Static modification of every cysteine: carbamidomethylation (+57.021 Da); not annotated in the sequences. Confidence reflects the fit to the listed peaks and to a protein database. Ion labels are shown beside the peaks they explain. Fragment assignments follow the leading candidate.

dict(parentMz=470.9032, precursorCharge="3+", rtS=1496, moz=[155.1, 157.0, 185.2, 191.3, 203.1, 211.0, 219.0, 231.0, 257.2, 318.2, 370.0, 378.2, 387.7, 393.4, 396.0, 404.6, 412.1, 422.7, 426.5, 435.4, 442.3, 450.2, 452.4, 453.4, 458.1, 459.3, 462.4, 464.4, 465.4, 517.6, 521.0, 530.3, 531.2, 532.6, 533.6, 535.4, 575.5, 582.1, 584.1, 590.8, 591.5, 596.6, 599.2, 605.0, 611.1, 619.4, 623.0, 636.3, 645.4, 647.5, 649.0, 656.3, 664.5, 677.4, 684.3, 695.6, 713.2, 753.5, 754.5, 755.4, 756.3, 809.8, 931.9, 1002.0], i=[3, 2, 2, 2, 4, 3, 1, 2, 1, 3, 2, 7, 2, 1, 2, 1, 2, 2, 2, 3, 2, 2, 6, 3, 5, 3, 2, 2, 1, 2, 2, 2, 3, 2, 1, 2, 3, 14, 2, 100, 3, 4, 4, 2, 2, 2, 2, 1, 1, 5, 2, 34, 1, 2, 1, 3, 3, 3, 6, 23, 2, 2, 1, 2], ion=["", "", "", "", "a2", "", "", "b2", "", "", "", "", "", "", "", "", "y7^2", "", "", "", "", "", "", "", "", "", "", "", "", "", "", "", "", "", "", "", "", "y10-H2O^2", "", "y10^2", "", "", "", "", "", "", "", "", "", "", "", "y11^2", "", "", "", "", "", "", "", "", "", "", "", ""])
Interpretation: VMDELKETFGNK, secure, 99%
Formula: C61H99N15O21S | Precursor error: +1.2 ppm | Backbone bonds with an ion: 3 of 11 | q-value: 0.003 | Measured neutral mass: 1409.688 Da | Stretches of unproven order: D3-L5, K6-K12

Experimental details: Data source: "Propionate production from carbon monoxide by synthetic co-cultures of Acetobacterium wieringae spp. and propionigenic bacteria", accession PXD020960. Species in the dataset: Acetobacterium wieringae and Anaerotignum neopropionicum DSM 3847. Sample details: strain: Acetobacterium wieringae strain JM + Anaerotignum neopropionicum DSM 3847; material: cell pellet; treatment: carbon monoxide with 20 mM acetate; medium: basal medium with 1 mM formate, 0.1 g/L yeast extract, 20 mM acetate, CO/N2/CO2 (50:30:20) headspace; time: day 4; extract: SDS lysate, in-gel trypsin digest; fraction: gel slice 1. The peptides come from proteins digested with trypsin. MS/MS on LTQ Orbitrap, fragmentation by CID. The fragment scans are low resolution (about ±0.5 m/z).